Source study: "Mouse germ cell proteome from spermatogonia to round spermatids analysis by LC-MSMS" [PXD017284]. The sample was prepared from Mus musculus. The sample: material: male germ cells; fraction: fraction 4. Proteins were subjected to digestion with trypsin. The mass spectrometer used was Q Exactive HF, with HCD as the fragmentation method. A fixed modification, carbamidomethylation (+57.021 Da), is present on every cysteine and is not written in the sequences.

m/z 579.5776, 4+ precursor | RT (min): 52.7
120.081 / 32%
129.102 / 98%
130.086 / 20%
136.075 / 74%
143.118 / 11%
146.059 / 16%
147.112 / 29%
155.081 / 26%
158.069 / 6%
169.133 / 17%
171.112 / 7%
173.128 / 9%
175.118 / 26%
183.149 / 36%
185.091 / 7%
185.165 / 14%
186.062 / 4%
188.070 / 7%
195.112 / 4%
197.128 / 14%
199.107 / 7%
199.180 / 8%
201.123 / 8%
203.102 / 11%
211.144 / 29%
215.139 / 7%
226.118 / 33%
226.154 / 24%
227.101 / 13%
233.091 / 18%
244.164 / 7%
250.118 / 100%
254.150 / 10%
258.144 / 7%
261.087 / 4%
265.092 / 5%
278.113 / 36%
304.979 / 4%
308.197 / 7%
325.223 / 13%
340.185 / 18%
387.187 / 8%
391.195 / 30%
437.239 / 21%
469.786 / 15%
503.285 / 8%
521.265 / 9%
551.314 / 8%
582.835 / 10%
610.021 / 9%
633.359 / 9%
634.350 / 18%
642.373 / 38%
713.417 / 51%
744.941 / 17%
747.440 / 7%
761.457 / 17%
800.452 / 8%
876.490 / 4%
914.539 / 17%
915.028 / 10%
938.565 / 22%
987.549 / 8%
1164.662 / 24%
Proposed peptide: NYLPPLEPVKPEPKPLVQEK - 0.90
PTMs: none
Formula: C109H175N25O30
Error: -5.3 ppm
Intensity explained: 71%
Backbone bonds with an ion: 9 of 19
Source protein: RNA-binding protein 27 (Rbm27, Q5SFM8)
Residues: 76-95
Species: Mus musculus
Observed mass: 2314.281 Da
Interpreted peaks: a2 = 250.118, y1-H2O = 129.102, imm(Y) = 136.075, y6 = 713.417, y17^3 = 642.373, int LP-CO = 183.149, b2 = 278.113, b3 = 391.195, y1 = 147.112, int LP = 211.144, y10 = 1164.662, int KP = 226.154, y8 = 938.565, int PPLE = 437.239, y1-NH3 = 130.086, int PLE = 340.185, int PV-CO = 169.133, y13^2 = 744.941, y16^2 = 914.539, y8^2 = 469.786, int PV = 197.128, int PVK = 325.223, int EP = 227.101, y10^2 = 582.835, int PPLEPV = 633.359, y16^3 = 610.021, y4 = 503.285, int PVKPE = 551.314, y14-H2O^2 = 800.452, y3-NH3 = 387.187, y2-H2O = 258.144, int LPP = 308.197, int EP-CO = 199.107, b2-NH3 = 261.087, int PP = 195.112